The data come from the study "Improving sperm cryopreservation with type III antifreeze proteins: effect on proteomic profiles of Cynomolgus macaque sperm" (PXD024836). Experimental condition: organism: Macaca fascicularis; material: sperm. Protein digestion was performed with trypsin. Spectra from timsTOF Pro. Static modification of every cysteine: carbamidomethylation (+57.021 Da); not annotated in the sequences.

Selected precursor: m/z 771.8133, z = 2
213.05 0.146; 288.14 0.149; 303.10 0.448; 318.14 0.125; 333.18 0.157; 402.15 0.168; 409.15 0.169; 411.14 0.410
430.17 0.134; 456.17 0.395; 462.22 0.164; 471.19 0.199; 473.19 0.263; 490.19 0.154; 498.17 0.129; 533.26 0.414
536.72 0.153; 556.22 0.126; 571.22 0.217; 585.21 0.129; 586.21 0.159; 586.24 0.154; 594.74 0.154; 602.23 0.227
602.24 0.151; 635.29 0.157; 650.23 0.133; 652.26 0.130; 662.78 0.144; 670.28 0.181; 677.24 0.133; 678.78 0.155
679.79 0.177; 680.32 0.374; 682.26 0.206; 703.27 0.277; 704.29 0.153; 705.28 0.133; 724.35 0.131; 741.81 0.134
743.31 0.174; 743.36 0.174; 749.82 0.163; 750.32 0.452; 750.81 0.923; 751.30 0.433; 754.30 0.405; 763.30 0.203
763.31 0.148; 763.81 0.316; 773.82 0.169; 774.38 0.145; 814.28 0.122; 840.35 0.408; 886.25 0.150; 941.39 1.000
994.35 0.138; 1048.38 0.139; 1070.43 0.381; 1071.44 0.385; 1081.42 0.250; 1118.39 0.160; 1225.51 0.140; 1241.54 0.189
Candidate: ADDK[+43.0058]ETCFAEEGK, 90%
PTMs: carbamylation on K4 | Formula: C62H95N17O27S | Monoisotopic mass: 1541.6304 Da | Bond coverage: 8 of 12 | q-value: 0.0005 | Neutral mass: 1541.612 Da
Peak annotations: 333.18 -> y3 | 456.17 -> b4-NH3 | 462.22 -> y4 | 473.19 -> b4 | 533.26 -> y5 | 585.21 -> b5-NH3 | 602.24 -> b5 | 670.28 -> y11-NH3++ | 680.32 -> y6 | 763.31 -> precursor-NH3++ | 840.35 -> y7 | 941.39 -> y8 | 1070.43 -> y9 | 1071.44 -> y9 isotope | 1081.42 -> b9 | 1241.54 -> y10